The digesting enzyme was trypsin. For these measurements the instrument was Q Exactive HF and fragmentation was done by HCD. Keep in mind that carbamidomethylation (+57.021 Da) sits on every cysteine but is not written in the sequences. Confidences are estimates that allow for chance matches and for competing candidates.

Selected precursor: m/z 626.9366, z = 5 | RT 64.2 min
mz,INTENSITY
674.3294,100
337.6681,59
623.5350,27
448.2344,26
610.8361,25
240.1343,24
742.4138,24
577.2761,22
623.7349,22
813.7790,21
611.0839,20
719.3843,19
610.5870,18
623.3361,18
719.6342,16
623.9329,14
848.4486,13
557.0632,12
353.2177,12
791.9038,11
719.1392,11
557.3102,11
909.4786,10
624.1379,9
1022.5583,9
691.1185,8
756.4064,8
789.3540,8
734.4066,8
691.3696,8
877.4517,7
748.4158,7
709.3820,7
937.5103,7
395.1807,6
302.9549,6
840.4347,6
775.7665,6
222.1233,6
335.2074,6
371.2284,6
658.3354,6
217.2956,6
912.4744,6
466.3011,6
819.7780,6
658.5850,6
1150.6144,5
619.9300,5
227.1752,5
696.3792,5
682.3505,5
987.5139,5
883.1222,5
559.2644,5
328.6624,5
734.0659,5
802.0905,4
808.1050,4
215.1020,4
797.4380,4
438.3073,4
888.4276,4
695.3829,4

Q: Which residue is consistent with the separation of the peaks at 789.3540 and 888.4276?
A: The distance between the peaks is 99.0736, which fits the residue mass of valine (V), 99.0684.

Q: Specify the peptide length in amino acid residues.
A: The peptide is 26 residues long.

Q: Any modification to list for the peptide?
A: No.

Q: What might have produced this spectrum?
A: EKLIQDHMAKLQLNLRPVDVDPECLR
Reliability: firm

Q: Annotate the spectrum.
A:
int. VD	215.10
int. LI	227.18
b2-H2O	240.13
y5-H2O²⁺	328.66
y5²⁺	337.67
b3-H2O	353.22
b3	371.23
y6²⁺	395.18
y3	448.23
b4-H2O	466.30
y4-H2O	559.26
y4	577.28
precursor-H2O⁵⁺	623.34
precursor-NH3⁵⁺	623.54
precursor-NH3⁵⁺ iso1	623.73
precursor-NH3⁵⁺ iso2	623.93
precursor-NH3⁵⁺ iso3	624.14
y5	674.33
b6-H2O	709.38
b19³⁺	748.42
y19³⁺	756.41
y6	789.35
y13²⁺	791.90
y20³⁺	802.09
b21³⁺	819.78
y21³⁺	840.43
y14²⁺	848.45
y22³⁺	883.12
y7	888.43
y15²⁺	912.47

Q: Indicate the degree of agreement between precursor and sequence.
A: A theoretical m/z of 626.9358 puts the error at +1.2 ppm.

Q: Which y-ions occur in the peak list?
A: y3, y4, y5, y6, y7, y13, y14, y15, y19, y20, y21 and y22.

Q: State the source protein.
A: Histone acetyltransferase KAT6A (KAT6A, Q92794), residues 750 to 775.

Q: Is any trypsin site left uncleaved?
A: 2, after K2 and K10.